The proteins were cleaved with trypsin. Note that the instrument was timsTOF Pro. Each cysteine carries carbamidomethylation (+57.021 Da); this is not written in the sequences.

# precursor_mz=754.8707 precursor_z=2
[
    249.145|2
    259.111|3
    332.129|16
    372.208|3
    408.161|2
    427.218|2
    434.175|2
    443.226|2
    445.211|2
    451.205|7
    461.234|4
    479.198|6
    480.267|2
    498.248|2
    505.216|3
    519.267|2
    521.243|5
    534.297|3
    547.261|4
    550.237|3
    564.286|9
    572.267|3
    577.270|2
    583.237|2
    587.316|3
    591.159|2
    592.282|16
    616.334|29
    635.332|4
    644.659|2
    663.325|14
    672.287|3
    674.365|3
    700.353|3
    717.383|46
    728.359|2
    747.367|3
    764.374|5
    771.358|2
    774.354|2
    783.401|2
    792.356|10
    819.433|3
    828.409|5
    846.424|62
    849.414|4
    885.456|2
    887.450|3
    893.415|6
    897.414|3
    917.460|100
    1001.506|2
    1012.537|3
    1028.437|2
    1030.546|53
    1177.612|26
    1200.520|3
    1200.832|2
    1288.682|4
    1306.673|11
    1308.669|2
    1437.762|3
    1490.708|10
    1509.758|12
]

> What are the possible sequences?
AMEFLAETPSDAVK
Conf.: near certain

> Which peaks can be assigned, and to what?
y(9) 917.460
y(8) 846.424
y(10) 1030.546
y(7) 717.383
y(6) 616.334
y(11) 1177.612
b(5) 592.282
b(3) 332.129
b(6) 663.325
y(12) 1306.673
b(7) 792.356
a(5) 564.286
a(4) 451.205
b(4) 479.198
b(8) 893.415
y(8)-H2O 828.409
MEFL internal 521.243
y(10)-H2O 1012.537
y(7)-NH3 700.353
b(7)-H2O 774.354
MEF internal 408.161

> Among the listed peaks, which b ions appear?
b3, b4, b5, b6, b7 and b8.